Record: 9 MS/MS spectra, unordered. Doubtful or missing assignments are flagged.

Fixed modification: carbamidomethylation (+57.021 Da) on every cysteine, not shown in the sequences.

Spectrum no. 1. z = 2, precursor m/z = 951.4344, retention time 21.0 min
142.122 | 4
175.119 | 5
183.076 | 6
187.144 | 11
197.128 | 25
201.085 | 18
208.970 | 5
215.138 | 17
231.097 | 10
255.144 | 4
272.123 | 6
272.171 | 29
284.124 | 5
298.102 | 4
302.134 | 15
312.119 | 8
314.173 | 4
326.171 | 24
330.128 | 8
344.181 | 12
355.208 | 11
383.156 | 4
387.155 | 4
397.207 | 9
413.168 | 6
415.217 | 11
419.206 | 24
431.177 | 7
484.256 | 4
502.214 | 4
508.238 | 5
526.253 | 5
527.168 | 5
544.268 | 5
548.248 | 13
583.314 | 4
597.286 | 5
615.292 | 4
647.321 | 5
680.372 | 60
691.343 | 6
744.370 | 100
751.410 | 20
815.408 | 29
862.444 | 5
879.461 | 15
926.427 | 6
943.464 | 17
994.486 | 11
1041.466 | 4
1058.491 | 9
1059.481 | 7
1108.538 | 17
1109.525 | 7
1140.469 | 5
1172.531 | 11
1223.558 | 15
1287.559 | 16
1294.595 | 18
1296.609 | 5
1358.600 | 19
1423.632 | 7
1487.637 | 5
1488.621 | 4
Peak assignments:
  175.119 y1
  272.171 y2
  419.206 y3
  548.248 y4
  647.321 y5
  744.370 y6
  815.408 y7
  943.464 y8
  1058.491 y9
  1172.531 y10
  1287.559 y11
  1358.600 y12
  1487.637 y13
  215.138 b2
  344.181 b3
  415.217 b4
  615.292 b6
  255.144 y2-NH3
  355.208 y3-CH4SO
  583.314 y5-CH4SO
  680.372 y6-CH4SO
  751.410 y7-CH4SO
  879.461 y8-CH4SO
  1041.466 y9-NH3
  1108.538 y10-CH4SO
  1223.558 y11-CH4SO
  1294.595 y12-CH4SO
  197.128 b2-H2O
  326.171 b3-H2O
  397.207 b4-H2O
  526.253 b5-H2O
  597.286 b6-H2O
  1140.469 b11-H2O
  187.144 a2
  183.076 internal-EA-H2O
  201.085 internal-EA
  231.097 internal-TE
  272.123 internal-AEA
  284.124 internal-TEA-H2O
  302.134 internal-TEA
  312.119 internal-EAE-H2O
  330.128 internal-EAE
  431.177 internal-TEAE
Rank 1: LTEAEADNDQAPVEM[Oxidation]PR
Confidence in the match: confident, 99%
Modified residues: oxidation on M15; Molecular formula: C77H124N22O32S; Bonds covered: 15 of 16; Measured neutral mass: 1900.854 Da; Order taken from the database: L1-T2

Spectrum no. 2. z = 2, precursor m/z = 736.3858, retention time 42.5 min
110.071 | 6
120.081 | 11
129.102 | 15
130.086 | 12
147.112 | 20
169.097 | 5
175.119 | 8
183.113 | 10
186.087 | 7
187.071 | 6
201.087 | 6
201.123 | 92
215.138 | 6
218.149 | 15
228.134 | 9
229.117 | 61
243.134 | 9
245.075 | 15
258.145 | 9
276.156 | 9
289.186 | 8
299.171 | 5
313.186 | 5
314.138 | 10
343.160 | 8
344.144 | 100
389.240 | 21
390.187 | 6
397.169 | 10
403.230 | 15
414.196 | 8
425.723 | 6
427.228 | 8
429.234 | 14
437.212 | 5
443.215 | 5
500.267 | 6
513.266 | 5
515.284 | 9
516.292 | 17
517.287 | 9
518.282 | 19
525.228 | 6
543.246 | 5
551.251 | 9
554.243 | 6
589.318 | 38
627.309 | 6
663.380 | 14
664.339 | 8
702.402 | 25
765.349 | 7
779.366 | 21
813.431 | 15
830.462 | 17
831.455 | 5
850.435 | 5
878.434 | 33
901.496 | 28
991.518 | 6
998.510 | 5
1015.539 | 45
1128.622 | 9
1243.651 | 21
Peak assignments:
  147.112 y1
  276.156 y2
  389.240 y3
  518.282 y4
  589.318 y5
  702.402 y6
  830.462 y7
  901.496 y8
  1015.539 y9
  1128.622 y10
  1243.651 y11
  229.117 b2
  344.144 b3
  129.102 y1-H2O
  130.086 y1-NH3
  258.145 y2-H2O
  500.267 y4-H2O
  813.431 y7-NH3
  998.510 y9-NH3
  554.243 b5-NH3
  201.123 a2
  186.087 internal-NA
  201.087 internal-AE
  215.138 internal-EL-CO
  228.134 internal-IN
  243.134 internal-EL
  245.075 internal-ED
  299.171 internal-INA
  313.186 internal-AQI
  343.160 internal-DIN
  414.196 internal-DINA
  427.228 internal-INAQ
  443.215 internal-AELE
Rank 1: VEDINAQIAELEK
Confidence in the match: confident, 99%
Modified residues: none; Molecular formula: C63H106N16O24; Bonds covered: 11 of 12; Measured neutral mass: 1470.757 Da; Order taken from the database: V1-E2

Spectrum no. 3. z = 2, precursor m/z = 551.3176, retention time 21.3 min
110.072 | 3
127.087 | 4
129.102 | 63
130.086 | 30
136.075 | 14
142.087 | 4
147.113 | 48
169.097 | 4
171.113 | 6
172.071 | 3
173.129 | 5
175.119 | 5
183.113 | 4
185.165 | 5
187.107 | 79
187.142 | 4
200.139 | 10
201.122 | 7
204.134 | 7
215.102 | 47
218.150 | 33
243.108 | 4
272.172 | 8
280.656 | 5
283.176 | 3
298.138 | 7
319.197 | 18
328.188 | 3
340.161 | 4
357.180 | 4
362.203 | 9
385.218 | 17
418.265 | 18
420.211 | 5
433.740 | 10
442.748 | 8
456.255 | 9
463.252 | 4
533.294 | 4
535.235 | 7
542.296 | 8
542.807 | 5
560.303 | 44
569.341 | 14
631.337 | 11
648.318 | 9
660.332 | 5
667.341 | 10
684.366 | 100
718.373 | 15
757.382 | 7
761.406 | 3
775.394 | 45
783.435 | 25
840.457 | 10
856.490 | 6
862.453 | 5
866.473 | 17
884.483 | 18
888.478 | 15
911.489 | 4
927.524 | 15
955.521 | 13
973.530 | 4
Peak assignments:
  147.113 y1
  218.150 y2
  319.197 y3
  418.265 y4
  533.294 y5
  385.218 b3
  456.255 b4
  569.341 b5
  684.366 b6
  783.435 b7
  884.483 b8
  442.748 b8++
  955.521 b9
  129.102 y1-H2O
  130.086 y1-NH3
  200.139 y2-H2O
  201.122 y2-NH3
  667.341 b6-NH3
  866.473 b8-H2O
  433.740 b8-H2O++
  856.490 a8
  927.524 a9
  542.807 parent-NH3++
  187.107 internal-DV-CO
  215.102 internal-DV
  328.188 internal-IDV
Rank 1: RIDAIDVTAK
Confidence in the match: confident, 99%
Modified residues: none; Molecular formula: C47H84N14O16; Bonds covered: 7 of 9; Measured neutral mass: 1100.621 Da; Order taken from the database: R1-D3

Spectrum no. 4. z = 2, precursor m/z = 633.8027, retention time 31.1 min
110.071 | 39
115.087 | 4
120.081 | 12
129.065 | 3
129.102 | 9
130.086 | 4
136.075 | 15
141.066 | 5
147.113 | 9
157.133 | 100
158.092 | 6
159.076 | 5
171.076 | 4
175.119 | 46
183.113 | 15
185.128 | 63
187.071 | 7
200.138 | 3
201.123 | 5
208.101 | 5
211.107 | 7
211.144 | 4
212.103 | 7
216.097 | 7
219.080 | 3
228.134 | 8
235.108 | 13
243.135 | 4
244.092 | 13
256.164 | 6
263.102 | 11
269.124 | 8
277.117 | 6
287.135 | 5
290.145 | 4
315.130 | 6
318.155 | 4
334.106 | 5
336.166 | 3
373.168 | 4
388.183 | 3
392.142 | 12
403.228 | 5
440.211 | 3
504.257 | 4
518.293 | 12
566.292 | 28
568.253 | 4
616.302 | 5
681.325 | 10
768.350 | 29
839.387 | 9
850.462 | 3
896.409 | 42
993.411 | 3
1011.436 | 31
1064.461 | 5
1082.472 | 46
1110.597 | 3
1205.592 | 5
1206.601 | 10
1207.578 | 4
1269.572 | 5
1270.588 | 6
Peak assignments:
  175.119 y1
  290.145 y2
  403.228 y3
  566.292 y4
  681.325 y5
  768.350 y6
  839.387 y7
  896.409 y8
  1011.436 y9
  1082.472 y10
  185.128 b2
  256.164 b3
  158.092 y1-NH3
  1064.461 y10-H2O
  157.133 a2
  129.065 internal-GA
  141.066 internal-AS-H2O
  159.076 internal-AS
  187.071 internal-AD
  216.097 internal-GAS
  244.092 internal-ADG
  315.130 internal-ADGA
  136.075 Y immonium
Rank 1: ALADGASDYLDR
Confidence in the match: confident, 99%
Modified residues: none; Molecular formula: C53H83N15O21; Bonds covered: 10 of 11; Measured neutral mass: 1265.591 Da; Order taken from the database: A1-L2

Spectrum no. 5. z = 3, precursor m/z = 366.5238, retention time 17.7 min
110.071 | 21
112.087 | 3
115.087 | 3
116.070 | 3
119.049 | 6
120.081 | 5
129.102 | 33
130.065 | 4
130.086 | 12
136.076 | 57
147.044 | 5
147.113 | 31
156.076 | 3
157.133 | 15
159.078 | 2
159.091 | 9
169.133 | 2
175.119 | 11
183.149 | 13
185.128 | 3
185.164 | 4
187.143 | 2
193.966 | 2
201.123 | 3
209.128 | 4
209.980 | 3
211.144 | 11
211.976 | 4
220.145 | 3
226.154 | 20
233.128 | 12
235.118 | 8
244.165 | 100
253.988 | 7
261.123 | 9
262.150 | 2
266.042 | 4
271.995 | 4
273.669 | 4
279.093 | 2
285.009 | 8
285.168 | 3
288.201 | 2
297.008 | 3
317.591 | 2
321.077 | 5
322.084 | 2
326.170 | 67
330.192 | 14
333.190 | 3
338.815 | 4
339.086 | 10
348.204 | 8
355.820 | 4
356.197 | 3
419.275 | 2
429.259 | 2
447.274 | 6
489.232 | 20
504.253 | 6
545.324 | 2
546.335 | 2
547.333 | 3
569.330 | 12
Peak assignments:
  147.113 y1
  333.190 y2
  504.253 y4
  235.118 b2
  348.204 b3
  447.274 b4
  326.170 b6++
  129.102 y1-H2O
  130.086 y1-NH3
  330.192 b3-H2O
  429.259 b4-H2O
  419.275 a4
  110.071 H immonium
  159.091 W immonium
Rank 1: HPLVM[Oxidation]GNWK
Confidence in the match: confident, 99%
Modified residues: oxidation on M5; Molecular formula: C50H76N14O12S; Bonds covered: 7 of 8; Measured neutral mass: 1096.550 Da; Order taken from the database: H1-P2

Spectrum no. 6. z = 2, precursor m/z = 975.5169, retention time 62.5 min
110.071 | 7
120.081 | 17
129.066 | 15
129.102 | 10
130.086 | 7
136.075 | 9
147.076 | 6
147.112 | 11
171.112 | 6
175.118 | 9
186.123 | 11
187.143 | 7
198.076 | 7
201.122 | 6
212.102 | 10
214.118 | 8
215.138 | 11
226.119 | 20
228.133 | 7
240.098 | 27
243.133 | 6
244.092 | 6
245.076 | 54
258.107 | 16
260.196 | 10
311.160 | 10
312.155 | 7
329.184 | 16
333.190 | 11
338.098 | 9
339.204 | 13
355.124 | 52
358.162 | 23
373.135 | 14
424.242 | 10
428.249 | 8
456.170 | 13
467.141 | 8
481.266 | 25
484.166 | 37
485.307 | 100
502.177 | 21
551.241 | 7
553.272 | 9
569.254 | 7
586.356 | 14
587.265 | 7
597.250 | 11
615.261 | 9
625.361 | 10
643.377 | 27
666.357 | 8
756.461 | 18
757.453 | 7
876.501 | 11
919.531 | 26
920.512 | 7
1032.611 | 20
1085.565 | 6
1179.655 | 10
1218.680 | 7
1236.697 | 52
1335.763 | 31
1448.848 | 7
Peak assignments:
  147.112 y1
  260.196 y2
  485.307 y4
  586.356 y5
  643.377 y6
  756.461 y7
  919.531 y8
  1032.611 y9
  1236.697 y11
  1335.763 y12
  1448.848 y13
  258.107 b2
  373.135 b3
  502.177 b4
  615.261 b5
  129.102 y1-H2O
  130.086 y1-NH3
  625.361 y6-H2O
  1218.680 y11-H2O
  240.098 b2-H2O
  355.124 b3-H2O
  484.166 b4-H2O
  597.250 b5-H2O
  587.265 a5
  171.112 internal-LG
  215.138 internal-EI-CO
  226.119 internal-PQ
  243.133 internal-EI
  244.092 internal-QD
  245.076 internal-DE
  339.204 internal-PQL
  358.162 internal-DEI
  120.081 F immonium
  136.075 Y immonium
Rank 1: EQDEIVGFLYLGTPQLK
Confidence in the match: confident, 99%
Modified residues: none; Molecular formula: C90H140N20O28; Bonds covered: 13 of 16; Measured neutral mass: 1949.019 Da; Order taken from the database: E1-Q2, G7-F8, P14-Q15

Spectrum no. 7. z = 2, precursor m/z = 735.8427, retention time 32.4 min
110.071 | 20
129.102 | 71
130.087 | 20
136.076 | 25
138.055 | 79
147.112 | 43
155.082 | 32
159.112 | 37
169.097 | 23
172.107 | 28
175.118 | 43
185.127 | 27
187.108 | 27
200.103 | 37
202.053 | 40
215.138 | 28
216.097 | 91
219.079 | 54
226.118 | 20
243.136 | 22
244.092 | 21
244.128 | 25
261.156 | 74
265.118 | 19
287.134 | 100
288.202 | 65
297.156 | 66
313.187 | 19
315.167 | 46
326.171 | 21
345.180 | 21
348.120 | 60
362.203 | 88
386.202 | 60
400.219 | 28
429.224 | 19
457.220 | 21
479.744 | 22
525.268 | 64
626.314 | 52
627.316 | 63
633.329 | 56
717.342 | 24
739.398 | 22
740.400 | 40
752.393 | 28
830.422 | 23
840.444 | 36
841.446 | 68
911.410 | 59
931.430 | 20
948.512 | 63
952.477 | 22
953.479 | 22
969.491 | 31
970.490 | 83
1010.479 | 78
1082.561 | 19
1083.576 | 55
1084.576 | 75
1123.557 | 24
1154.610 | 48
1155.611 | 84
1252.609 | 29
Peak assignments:
  175.118 y1
  288.202 y2
  911.410 y7
  1010.479 y8
  1123.557 y9
  1252.609 y10
  219.079 b2
  348.120 b3
  386.202 y3-NH3
  155.082 b2-CH4SO
  136.076 Y immonium
Rank 1: AM[Oxidation]EIVYDETDLR
Confidence in the match: confident, 99%
Modified residues: oxidation on M2; Molecular formula: C62H99N15O24S; Bonds covered: 6 of 11; Measured neutral mass: 1469.671 Da; Order taken from the database: A1-M2, Y6-D10

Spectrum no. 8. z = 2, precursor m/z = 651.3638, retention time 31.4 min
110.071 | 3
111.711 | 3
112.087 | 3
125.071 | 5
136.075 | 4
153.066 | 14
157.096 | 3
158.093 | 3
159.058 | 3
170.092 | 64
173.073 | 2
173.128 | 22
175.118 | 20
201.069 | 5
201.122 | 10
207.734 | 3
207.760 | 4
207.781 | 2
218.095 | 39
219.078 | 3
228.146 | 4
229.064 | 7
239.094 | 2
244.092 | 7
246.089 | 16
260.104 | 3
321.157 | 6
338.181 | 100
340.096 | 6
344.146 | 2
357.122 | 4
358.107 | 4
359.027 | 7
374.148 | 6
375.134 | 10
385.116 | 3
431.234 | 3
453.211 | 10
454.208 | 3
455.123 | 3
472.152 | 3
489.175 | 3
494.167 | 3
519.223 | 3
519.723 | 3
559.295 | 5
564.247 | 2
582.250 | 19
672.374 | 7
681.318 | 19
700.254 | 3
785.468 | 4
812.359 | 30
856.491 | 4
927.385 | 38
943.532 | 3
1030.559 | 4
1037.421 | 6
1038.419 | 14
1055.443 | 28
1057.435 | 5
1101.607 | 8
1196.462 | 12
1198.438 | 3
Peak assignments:
  175.118 y1
  431.234 y4
  559.295 y5
  672.374 y6
  785.468 y7
  856.491 y8
  943.532 y9
  1030.559 y10
  1101.607 y11
  201.122 b2
  158.093 y1-NH3
  173.128 a2
  112.087 R-NH3 immonium
Rank 1: TVASSALLQAANR
Confidence in the match: fairly confident, 90%
Modified residues: none; Molecular formula: C54H96N18O19; Bonds covered: 9 of 12; Measured neutral mass: 1300.713 Da; Order taken from the database: T1-V2, A10-N12

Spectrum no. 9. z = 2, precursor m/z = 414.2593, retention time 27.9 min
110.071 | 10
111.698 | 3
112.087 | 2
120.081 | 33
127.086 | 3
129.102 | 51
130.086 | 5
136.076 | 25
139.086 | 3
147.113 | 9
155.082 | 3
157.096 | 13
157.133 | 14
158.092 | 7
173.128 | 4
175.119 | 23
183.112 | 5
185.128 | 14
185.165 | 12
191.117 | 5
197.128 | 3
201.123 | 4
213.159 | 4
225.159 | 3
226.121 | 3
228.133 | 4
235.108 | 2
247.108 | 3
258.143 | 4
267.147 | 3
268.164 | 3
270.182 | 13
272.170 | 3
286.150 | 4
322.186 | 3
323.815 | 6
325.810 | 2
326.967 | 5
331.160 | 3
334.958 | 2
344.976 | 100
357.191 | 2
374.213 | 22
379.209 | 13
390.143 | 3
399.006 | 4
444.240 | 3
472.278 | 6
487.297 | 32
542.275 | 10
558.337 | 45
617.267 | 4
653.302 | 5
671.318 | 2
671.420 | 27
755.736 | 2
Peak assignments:
  175.119 y1
  374.213 y3
  487.297 y4
  558.337 y5
  671.420 y6
  157.096 b2
  270.182 b3
  158.092 y1-NH3
  286.150 y2-NH3
  357.191 y3-NH3
  139.086 b2-H2O
  129.102 a2
  157.133 internal-IA-CO
  185.128 internal-IA
  185.165 internal-VI-CO
  213.159 internal-VI
  112.087 R-NH3 immonium
Rank 1: GVIALAQR
Confidence in the match: leaning, 65%
Other possibilities: GVLALAQR (doubtful, 35%)
The sequence fits with Ile and with Leu.
Measured neutral mass: 826.504 Da

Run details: The protease here was trypsin. Instrument and fragmentation method: Q Exactive, HCD.